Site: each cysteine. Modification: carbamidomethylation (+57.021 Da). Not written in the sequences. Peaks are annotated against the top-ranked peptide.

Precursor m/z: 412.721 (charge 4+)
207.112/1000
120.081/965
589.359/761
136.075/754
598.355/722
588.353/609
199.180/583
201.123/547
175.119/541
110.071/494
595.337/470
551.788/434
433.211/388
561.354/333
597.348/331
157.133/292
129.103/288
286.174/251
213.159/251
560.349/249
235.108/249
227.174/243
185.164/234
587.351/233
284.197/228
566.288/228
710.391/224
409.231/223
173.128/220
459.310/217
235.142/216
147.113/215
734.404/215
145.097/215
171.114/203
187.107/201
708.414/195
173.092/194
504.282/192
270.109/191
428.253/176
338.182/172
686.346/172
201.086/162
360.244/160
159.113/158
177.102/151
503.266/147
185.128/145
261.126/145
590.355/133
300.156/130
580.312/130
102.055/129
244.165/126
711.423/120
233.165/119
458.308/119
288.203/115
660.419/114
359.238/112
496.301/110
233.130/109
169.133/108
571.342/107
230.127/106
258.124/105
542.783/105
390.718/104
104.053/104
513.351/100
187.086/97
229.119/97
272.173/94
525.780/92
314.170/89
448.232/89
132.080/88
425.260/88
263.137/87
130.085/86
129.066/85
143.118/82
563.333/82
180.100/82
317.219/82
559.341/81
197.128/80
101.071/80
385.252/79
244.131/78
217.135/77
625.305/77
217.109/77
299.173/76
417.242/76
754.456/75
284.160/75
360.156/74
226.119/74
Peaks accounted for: 175.12 [y1] | 425.26 [y3] | 496.30 [y4] | 597.35 [y5] | 299.17 [y5²⁺] | 734.40 [y6] | 417.24 [y7²⁺] | 503.27 [y9²⁺] | 551.79 [y10²⁺] | 173.09 [b2] | 286.17 [b3] | 433.21 [b4] | 580.31 [y5-NH3] | 542.78 [y10-H2O²⁺] | 145.10 [a2] | 104.05 [M immonium] | 110.07 [H immonium]
Suggested sequence: TAIM(ox)LPGDVHTALHR - almost certain, 99%
Molecular formula: C71H118N22O21S; Monoisotopic mass: 1646.8563 Da; Share of listed intensity explained: 19%; Bonds covered: 11 of 14; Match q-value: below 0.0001; Observed mass: 1646.855 Da

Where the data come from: The peptides come from proteins digested with trypsin. Fragmentation: HCD; instrument: Orbitrap Exploris 480.